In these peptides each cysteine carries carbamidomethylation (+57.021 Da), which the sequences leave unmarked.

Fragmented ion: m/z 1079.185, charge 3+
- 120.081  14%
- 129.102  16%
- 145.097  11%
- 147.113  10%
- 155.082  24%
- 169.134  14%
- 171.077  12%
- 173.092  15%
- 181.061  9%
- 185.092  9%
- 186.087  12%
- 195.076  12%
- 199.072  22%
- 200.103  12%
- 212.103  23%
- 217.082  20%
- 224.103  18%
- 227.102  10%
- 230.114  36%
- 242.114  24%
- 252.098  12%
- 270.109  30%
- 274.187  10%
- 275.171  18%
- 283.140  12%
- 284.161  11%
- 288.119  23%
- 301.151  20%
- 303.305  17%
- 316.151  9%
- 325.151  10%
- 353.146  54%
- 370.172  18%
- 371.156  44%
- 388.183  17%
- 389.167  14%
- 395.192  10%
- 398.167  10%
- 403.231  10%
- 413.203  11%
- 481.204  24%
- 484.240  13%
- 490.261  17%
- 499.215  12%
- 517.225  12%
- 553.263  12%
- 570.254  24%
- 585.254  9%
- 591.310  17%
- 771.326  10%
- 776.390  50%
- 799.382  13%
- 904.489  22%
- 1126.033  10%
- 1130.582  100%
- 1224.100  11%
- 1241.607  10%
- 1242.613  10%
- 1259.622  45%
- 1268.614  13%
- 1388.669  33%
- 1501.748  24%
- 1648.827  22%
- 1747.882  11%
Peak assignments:
ion	m/z
y1	147.113
y3	275.171
y4	403.231
y5	490.261
y6	591.310
y8	776.390
y9	904.489
y11	1130.582
y12	1259.622
y13	1388.669
y14	1501.748
y15	1648.827
y16	1747.882
y21^2	1126.033
y23^2	1224.100
b2	217.082
b3	288.119
b4	389.167
b5	517.225
y1-H2O	129.102
y12-H2O	1241.607
b2-H2O	199.072
b3-H2O	270.109
b4-H2O	371.156
b5-H2O	499.215
b6-H2O	570.254
b8-H2O	771.326
int. AT-CO	145.097
int. AT-H2O	155.082
int. AT	173.092
int. SP	185.092
int. AN	186.087
int. QA	200.103
int. TQ-H2O	212.103
int. EP	227.102
int. TQ	230.114
int. ATQ-H2O	283.140
int. SPV	284.161
int. ATQ	301.151
int. VSE	316.151
int. ANSP	370.172
int. SATQ	388.183
int. PVSE	413.203
int. EPEK	484.240
imm F	120.081
y12-H2O M+1	1242.613
What it could be: {"ESATQANSPVSEASEVFLEEPEKGQTSQGAK": 0.99}
Share of listed intensity explained: 76%
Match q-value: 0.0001
Species: Mus musculus
Observed mass: 3234.533 Da
Residues the ladder does not order: E1-S2, A6-S8, P9-V10, S11-E15, P21-E22, G24-Q25, G29-A30

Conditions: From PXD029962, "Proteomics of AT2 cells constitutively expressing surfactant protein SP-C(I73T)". The sample originates from Mus musculus. Sample conditions: strain: C57BL/6J; material: isolated lung alveolar type 2 cells; genotype: Sftpc I73T knock-in (I73T/CreERT). The proteins were cleaved with trypsin. The instrument was Q Exactive HF, and the fragmentation method was HCD.